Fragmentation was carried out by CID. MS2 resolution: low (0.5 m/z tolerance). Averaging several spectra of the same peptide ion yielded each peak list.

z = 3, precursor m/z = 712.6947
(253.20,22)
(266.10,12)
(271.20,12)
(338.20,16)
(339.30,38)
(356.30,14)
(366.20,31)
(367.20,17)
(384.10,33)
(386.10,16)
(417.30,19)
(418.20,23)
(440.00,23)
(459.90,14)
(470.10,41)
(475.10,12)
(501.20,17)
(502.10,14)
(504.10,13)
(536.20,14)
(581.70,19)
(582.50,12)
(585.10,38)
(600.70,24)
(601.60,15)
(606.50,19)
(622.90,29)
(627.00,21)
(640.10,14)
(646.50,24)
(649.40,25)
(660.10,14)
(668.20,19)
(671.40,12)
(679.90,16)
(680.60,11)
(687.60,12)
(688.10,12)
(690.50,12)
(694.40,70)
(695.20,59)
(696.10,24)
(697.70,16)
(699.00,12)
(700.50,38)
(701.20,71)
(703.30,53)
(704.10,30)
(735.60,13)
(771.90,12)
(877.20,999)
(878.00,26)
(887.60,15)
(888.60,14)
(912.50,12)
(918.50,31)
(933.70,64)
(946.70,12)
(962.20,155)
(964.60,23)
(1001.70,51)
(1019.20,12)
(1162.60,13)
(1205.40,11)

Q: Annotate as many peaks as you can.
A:
y5: 649.40
y8 +PGD: 918.50
y15^2+: 877.20
y15^3+: 585.10
y16^2+ +L: 933.70
y16^3+: 622.90
y17^2+ +G: 962.20
b4: 384.10
b3-H2O: 253.20
b4-H2O: 366.20

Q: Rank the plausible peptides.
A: VNGLPIENHPFPGDVMFPR
Conf.: very high, 99%

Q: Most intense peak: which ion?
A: The peak at m/z 877.20 belongs to y15^2+, i.e. the last 15 residues (PIENHPFPGDVMFPR), charge 2+.

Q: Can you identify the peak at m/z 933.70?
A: m/z 933.70 corresponds to y16^2+, i.e. the last 16 residues (LPIENHPFPGDVMFPR), charge 2+.

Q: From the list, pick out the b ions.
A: b4.

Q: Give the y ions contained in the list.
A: y5, y8, y15, y16 and y17.